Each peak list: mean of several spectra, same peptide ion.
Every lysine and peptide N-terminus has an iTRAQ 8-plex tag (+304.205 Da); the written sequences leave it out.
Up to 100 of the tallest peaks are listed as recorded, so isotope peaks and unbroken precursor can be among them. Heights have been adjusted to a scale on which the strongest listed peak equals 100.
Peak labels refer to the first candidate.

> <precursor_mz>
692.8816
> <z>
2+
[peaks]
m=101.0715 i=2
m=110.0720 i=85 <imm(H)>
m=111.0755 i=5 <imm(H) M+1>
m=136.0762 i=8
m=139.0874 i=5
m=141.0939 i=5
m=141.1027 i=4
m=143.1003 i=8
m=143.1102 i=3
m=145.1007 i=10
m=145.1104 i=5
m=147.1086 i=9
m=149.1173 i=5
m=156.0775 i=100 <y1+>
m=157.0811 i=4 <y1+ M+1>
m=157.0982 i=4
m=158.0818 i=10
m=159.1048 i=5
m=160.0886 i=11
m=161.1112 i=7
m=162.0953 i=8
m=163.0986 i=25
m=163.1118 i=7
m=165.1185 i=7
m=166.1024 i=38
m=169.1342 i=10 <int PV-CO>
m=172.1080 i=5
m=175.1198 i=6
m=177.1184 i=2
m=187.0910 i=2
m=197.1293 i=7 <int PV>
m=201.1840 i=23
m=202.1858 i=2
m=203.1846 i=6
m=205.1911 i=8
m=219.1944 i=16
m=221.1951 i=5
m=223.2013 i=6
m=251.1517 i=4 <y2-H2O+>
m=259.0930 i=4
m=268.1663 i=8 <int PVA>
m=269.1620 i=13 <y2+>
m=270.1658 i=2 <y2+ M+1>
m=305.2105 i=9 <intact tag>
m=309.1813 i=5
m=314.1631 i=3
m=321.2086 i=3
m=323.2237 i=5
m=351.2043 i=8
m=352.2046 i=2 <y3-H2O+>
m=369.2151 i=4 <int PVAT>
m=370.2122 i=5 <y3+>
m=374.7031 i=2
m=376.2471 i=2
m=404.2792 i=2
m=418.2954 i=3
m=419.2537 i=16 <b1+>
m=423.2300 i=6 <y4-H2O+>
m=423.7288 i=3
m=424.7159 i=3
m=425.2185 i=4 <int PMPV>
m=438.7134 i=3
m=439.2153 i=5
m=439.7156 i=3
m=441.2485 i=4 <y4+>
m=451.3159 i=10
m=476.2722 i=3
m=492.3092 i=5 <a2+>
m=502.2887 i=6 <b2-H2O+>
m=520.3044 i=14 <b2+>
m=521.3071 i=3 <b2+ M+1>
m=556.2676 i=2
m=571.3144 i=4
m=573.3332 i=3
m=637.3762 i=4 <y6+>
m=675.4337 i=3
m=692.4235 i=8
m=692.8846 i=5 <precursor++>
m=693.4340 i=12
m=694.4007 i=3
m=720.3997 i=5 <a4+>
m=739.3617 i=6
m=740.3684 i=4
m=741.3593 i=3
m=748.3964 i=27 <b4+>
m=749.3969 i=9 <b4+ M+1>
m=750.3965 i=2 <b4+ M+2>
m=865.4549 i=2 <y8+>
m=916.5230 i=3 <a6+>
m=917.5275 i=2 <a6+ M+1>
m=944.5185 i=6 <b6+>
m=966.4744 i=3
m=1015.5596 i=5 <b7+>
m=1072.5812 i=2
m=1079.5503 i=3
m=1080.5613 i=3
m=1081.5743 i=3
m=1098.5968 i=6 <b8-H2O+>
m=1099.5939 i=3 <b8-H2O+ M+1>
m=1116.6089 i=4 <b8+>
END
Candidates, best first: {"NTPMPVATLH": 0.99}
Formula: C54[13C]7H101N16[15N]O17S | Theoretical neutral mass: 1383.7487 Da | Matched intensity: 50% | From protein: Peptide methionine sulfoxide reductase MsrA (msrA, P0A744)

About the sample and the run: The sample was obtained from Escherichia coli. Fragmentation was carried out by HCD.